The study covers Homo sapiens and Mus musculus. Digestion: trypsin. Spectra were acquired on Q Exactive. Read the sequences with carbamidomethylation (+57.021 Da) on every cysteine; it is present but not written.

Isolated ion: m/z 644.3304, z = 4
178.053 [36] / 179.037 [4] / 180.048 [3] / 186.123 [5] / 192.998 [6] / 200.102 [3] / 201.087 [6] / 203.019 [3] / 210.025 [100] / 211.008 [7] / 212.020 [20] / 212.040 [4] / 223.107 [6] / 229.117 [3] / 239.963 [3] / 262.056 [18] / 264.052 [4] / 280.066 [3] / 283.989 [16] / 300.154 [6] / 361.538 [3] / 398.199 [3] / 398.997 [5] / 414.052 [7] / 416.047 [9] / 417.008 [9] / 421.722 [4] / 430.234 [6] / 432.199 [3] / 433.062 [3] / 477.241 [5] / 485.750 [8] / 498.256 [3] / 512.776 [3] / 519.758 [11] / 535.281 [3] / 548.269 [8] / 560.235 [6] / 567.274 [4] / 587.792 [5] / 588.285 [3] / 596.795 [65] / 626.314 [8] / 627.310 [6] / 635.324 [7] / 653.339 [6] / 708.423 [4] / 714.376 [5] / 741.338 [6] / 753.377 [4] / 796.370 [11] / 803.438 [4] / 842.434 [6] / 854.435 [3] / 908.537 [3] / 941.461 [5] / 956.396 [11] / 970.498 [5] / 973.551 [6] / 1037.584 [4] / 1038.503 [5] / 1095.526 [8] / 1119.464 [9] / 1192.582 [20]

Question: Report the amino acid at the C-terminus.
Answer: Arginine, R.

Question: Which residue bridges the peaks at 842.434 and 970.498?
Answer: The spacing comes out at 128.064. That corresponds to glutamine (Q), residue mass 128.059.

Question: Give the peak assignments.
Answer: 498.256: y3; 626.314: y4; 741.338: y5; 941.461: y7; 1038.503: y8; 519.758: y8++; 1095.526: y9; 548.269: y9++; 1192.582: y10; 596.795: y10++; 398.199: y10+++; 653.339: y11++; 753.377: y13++; 186.123: b2; 714.376: b7; 842.434: b8; 421.722: b8++; 970.498: b9; 485.750: b9++; 535.281: b10++; 635.324: b12++; 587.792: y10-H2O++; 588.285: y10-NH3++; 477.241: b9-NH3++; 300.154: internal VEA; 567.274: internal PGPSLD

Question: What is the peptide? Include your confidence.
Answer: GKEKAEAQQVEALPGPSLDQWHR
Reliability: 99%

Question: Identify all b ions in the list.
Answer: b2, b7, b8, b9, b10 and b12.

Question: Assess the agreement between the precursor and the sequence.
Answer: Calculated m/z: 644.3319; error: -2.4 ppm.

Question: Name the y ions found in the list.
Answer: y3, y4, y5, y7, y8, y9, y10, y11 and y13.

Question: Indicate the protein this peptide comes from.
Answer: ADP-ribosylation factor-like protein 6-interacting protein 4 (ARL6IP4, Q66PJ3, Homo sapiens), residues 125 to 147.